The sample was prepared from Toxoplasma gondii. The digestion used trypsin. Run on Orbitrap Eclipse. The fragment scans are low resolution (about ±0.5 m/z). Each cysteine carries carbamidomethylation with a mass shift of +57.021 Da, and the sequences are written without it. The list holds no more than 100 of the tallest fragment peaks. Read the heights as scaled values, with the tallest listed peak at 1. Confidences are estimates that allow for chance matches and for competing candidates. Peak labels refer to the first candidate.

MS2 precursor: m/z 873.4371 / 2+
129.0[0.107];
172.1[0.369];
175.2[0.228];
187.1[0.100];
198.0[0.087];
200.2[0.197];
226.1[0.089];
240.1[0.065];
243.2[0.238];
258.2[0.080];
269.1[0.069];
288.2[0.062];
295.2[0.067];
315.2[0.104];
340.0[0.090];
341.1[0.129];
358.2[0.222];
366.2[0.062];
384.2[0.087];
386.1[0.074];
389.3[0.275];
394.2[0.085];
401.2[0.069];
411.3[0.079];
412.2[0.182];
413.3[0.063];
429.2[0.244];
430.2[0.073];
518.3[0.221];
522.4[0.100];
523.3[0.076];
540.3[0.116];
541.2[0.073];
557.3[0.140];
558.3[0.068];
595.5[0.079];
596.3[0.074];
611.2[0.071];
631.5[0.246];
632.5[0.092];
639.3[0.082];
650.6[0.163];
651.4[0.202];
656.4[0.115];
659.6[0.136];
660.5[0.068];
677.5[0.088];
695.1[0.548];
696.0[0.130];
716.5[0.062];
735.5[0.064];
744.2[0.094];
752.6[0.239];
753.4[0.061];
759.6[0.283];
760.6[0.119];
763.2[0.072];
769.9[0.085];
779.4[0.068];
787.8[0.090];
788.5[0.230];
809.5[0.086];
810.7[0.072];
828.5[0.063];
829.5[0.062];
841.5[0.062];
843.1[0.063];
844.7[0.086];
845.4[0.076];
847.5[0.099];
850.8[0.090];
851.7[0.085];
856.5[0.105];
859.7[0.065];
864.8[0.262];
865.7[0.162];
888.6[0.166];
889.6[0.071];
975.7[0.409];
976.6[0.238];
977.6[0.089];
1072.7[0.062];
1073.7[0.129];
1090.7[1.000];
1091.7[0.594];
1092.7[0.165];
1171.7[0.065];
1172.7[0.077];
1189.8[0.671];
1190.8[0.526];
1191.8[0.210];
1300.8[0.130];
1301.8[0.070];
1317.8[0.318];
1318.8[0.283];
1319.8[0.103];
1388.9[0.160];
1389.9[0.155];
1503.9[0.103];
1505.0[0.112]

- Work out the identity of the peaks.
  1090.7	y9
1189.8	y10
1091.7	y9 isotope
695.1	y12++
1190.8	y10 isotope
975.7	y8
172.1	b2
1317.8	y11
759.6	y6
1318.8	y11 isotope
389.3	y3
864.8	p-H2O++
631.5	y5
429.2	b5
752.6	y13++
243.2	b3
976.6	y8 isotope
175.2	y1
358.2	b4
518.3	y4
412.2	b5-NH3
888.6	y7
1388.9	y12
1389.9	y12 isotope
557.3	b6
659.6	y11++
1300.8	y11-NH3
341.1	b4-NH3
760.6	y6 isotope
540.3	b6-NH3
656.4	b7
1505.0	y13 isotope
1503.9	y13
632.5	y5 isotope
226.1	b3-NH3
639.3	b7-NH3
595.5	y10++
411.3	b5-H2O
1172.7	y10-NH3
430.2	b5 isotope
889.6	y7 isotope
1301.8	y11-NH3 isotope
558.3	b6 isotope
1171.7	y10-H2O
413.3	b5-NH3 isotope
1072.7	y9-H2O
841.5	b9-NH3
288.2	y2

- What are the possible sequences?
  1. GNADAQVDSEKLETLR (prob. 99%)

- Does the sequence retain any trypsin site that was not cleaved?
  It contains 1, located after K11.

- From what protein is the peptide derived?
  PH domain-containing protein (TGRH88_022520, A0A7J6KHN2), residues 134 to 149.

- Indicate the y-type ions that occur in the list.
  y1, y2, y3, y4, y5, y6, y7, y8, y9, y10, y11, y12 and y13.

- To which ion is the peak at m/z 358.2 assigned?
  The peak at m/z 358.2 belongs to b4, i.e. the first 4 residues (GNAD), charge 1+.